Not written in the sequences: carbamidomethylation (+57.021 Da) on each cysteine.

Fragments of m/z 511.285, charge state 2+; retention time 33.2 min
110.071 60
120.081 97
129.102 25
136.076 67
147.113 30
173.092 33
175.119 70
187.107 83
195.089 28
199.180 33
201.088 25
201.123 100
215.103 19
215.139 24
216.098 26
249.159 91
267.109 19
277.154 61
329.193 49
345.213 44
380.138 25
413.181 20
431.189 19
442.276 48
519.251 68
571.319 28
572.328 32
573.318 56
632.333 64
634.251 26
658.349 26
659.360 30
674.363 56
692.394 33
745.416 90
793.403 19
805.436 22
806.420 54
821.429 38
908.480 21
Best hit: LYLIGTGER
Assignment confidence: 99%
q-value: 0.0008
Taxon: Bos taurus
Fragment matches:
* 249.159 = a(2)+
* 745.416 = y(7)+
* 175.119 = y(1)+
* 519.251 = y(5)+
* 136.076 = Y immonium
* 632.333 = y(6)+
* 277.154 = b(2)+
* 216.098 = internal GTG
* 908.480 = y(8)+

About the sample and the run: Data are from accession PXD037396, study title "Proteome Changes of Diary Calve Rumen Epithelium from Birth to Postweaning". The material is from Bos taurus. Experimental condition: strain: Holstein; material: rumen epithelium. Protease: trypsin. Fragmentation was carried out by HCD, with Q Exactive HF as the instrument.